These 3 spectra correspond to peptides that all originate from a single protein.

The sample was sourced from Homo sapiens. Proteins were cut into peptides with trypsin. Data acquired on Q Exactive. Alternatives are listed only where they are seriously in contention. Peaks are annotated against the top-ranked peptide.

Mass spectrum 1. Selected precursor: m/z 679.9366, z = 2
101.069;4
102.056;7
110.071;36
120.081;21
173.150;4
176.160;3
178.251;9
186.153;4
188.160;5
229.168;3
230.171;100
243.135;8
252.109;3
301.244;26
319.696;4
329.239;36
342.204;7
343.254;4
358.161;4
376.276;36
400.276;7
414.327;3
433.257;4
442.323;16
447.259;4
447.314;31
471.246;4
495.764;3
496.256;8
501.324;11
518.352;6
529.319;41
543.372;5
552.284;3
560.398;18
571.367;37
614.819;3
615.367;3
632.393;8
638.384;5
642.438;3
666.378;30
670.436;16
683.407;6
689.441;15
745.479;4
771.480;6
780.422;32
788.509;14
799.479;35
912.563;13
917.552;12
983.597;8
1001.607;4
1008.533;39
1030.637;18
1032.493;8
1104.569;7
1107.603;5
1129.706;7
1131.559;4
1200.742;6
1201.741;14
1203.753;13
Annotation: 230.171 [tag ion], 571.367 [b3], 329.239 [b1], 376.276 [y1], 799.479 [b5], 447.314 [y2], 301.244 [a1], 1030.637 [y7], 560.398 [y3], 670.436 [b4], 442.323 [b2], 689.441 [y4], 788.509 [y5], 912.563 [b6], 917.552 [y6], 243.135 [int(IE)], 983.597 [b7], 342.204 [int(IEV)], 102.056 [immonium E], 771.480 [y5-NH3], 543.372 [a3], 358.161 [int(EVE)], 471.246 [int(IEVE)], 414.327 [a2], 642.438 [a4]
Shortlist:
1. [+229.1629]-VIEVELAK[+229.1629] (confidence 0.99)

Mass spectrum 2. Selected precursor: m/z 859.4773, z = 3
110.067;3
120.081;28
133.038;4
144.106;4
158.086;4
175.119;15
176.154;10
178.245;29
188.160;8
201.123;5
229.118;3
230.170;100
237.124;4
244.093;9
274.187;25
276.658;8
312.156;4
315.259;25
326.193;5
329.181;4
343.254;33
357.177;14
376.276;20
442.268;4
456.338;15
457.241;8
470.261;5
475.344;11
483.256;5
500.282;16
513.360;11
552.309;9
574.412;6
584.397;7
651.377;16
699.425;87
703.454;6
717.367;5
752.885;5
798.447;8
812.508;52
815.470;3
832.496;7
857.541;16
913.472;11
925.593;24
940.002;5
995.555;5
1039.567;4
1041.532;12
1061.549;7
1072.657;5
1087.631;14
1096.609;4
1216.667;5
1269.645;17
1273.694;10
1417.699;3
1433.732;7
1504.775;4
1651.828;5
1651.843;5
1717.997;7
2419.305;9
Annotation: 230.170 [tag ion], 699.425 [b5], 812.508 [b6], 343.254 [b1], 120.081 [immonium F], 315.259 [a1], 274.187 [y2], 925.593 [b7], 500.282 [y4], 857.541 [y5], 456.338 [b2], 175.119 [y1], 1087.631 [y7], 357.177 [int(LGAD)], 513.360 [b3], 1273.694 [y9], 244.093 [int(GAD)], 584.397 [b4], 1433.732 [y10], 201.123 [int(DL-CO)], 1216.667 [y8], 717.367 [y10 2+], 483.256 [y4-NH3], 1651.828 [y12], 1072.657 [b8], 752.885 [y11 2+], 1504.775 [y11], 229.118 [int(DL)]
Shortlist:
1. [+229.1629]-ILGADLIFAC[+57.0215]GETEK[+229.1629]PEVR (confidence 0.99)

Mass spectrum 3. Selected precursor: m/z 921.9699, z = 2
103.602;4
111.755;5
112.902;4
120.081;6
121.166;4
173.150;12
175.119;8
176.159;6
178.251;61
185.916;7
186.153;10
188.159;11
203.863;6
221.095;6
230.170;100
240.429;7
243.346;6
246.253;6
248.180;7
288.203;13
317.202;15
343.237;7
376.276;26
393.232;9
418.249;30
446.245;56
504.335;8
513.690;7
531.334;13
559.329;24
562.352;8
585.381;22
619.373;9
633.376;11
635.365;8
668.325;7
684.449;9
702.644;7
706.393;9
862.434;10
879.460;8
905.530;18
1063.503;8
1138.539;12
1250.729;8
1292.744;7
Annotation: 230.170 [tag ion], 446.245 [b2], 418.249 [a2], 376.276 [y1], 559.329 [b3], 317.202 [b1], 531.334 [a3], 633.376 [y3], 706.393 [b4], 504.335 [y2], 1063.503 [b8-H2O], 120.081 [immonium F]
Shortlist:
1. [+229.1629]-SEIFGTC[+57.0215]GEEQK[+229.1629] (confidence 0.99)

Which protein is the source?
Microtubule-actin cross-linking factor 1, isoforms 6/7 (MACF1, O94854).